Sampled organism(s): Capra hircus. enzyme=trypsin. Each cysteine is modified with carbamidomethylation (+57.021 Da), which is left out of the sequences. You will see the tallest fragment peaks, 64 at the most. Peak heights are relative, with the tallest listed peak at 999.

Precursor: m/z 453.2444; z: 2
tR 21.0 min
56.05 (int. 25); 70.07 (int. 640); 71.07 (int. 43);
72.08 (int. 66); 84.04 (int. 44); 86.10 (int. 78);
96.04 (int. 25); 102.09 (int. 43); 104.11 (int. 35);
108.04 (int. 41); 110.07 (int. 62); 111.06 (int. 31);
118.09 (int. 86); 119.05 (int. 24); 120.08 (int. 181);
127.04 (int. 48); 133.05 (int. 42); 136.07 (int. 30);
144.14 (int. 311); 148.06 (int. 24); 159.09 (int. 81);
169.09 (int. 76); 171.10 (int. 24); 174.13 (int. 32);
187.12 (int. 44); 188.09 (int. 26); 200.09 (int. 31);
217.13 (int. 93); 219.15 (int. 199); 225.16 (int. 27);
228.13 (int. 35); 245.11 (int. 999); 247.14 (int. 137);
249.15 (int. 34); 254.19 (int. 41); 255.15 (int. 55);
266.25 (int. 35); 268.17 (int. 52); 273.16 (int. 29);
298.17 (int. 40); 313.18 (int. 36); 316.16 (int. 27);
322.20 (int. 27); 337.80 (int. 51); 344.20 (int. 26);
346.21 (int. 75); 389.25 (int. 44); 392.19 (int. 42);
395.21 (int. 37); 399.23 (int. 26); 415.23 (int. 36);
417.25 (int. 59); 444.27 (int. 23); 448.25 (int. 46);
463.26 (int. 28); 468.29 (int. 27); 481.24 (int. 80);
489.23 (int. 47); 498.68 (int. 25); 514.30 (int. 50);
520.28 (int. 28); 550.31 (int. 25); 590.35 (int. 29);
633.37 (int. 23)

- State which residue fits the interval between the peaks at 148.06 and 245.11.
  A difference of 97.05 is observed; it matches proline (P), residue mass 97.05.

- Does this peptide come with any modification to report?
  No.

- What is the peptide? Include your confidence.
  FVVAPFPE [0.98]

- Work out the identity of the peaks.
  [(70.07, "immonium P"), (72.08, "immonium V"), (84.04, "immonium E-H2O"), (120.08, "immonium F"), (148.06, "y1"), (219.15, "a2"), (245.11, "y2"), (247.14, "b2"), (316.16, "APF internal"), (346.21, "b3"), (389.25, "a4"), (415.23, "VAPF internal"), (417.25, "b4"), (489.23, "y4"), (514.30, "b5")]

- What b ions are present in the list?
  b2, b3, b4 and b5.

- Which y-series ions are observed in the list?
  y1, y2 and y4.